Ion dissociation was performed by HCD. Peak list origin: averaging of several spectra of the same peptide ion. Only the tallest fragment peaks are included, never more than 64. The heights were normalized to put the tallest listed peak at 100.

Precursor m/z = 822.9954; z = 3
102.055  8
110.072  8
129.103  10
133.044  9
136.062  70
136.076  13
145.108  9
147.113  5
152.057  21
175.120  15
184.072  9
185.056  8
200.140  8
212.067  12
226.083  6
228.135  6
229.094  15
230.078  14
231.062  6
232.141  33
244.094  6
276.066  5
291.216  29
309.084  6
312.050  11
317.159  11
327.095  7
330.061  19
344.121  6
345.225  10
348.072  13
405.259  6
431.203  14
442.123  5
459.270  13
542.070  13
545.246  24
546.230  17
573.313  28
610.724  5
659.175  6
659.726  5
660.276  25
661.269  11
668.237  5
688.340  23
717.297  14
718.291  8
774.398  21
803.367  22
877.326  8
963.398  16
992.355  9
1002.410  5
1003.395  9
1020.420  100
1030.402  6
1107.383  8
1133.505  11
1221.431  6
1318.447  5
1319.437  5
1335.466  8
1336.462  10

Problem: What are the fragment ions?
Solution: 133.044 = Imm-C(cam), 145.108 = intact tag, 175.120 = y1, 232.141 = y2, 317.159 = b2, 344.121 = int(DNN), 345.225 = y3, 431.203 = b3, 459.270 = y4, 545.246 = b4, 573.313 = y5, 688.340 = y6, 803.367 = y7, 963.398 = y8, 1002.410 = y9-H2O, 1003.395 = y9-NH3, 1020.420 = y9, 1133.505 = y10

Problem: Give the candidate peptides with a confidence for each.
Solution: (+144.10)-GDNNNGC(+57.02)DDNNIGC(+57.02)DDNNIGR
How sure: 99%
Could also be: nothing close

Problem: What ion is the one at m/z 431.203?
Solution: m/z 431.203 is identified as b3, representing the first 3 residues (GDN), charge 1+.

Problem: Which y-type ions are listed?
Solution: y1, y2, y3, y4, y5, y6, y7, y8, y9 and y10.

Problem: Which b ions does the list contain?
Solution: b2, b3 and b4.